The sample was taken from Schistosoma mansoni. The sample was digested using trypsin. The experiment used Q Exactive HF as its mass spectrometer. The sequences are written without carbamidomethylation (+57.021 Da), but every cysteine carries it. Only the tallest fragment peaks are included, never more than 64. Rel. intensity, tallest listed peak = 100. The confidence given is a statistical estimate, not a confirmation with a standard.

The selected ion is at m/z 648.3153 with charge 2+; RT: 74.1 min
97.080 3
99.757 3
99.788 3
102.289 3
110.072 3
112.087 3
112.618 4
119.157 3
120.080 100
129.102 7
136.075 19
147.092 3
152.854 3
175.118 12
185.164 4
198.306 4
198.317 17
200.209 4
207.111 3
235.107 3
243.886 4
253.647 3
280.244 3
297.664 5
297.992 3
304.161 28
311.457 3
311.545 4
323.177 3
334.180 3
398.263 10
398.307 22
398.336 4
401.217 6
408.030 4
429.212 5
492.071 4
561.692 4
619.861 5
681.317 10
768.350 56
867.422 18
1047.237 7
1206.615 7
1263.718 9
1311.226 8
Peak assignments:
| m/z | ion |
|---|---|
| 175.118 | y1 +R |
| 304.161 | y2 +E |
| 681.317 | y5 +YVD |
| 768.350 | y6 +S |
| 867.422 | y7 +V |
| 429.212 | b4 |
| 401.217 | a4 |
| 112.087 | imm(R-NH3) |
| 120.080 | imm(F) |
| 136.075 | imm(Y) |
Matches:
1. (-17.03)-QGLFVSYVDER [secure]
Modifications: cyclisation to pyroglutamate on the N-terminus
Formula: C59H86N14O19
Theoretical neutral mass: 1294.6194 Da
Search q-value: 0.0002
Source protein: Putative syntenin-2 (Syndecan-binding protein 2) (G4VKT1)
Position in protein: 107-117
Species: Schistosoma mansoni
Precursor neutral mass: 1294.616 Da